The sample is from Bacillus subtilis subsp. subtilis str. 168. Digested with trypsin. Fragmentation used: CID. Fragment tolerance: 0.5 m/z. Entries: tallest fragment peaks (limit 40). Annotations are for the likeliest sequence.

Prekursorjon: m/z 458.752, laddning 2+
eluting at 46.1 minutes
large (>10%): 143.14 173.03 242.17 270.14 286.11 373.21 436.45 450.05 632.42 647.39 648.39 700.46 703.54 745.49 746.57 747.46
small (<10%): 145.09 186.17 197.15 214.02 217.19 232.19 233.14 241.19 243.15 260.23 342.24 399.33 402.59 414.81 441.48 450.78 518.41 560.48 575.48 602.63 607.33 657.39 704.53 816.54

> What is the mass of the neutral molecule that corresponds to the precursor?
915.489 Da, calculated as (m/z − 1.00728) × 2.

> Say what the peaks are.
260.23 is y2, 518.41 is y4, 647.39 is y5, 270.14 is b2, 399.33 is b3, 657.39 is b5, 143.14 is a1, 242.17 is a2, 450.05 is parent-H2O++, 648.39 is y5 isotope

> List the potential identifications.
1. (cam)-IVEEEIK, 85%

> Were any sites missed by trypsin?
None present.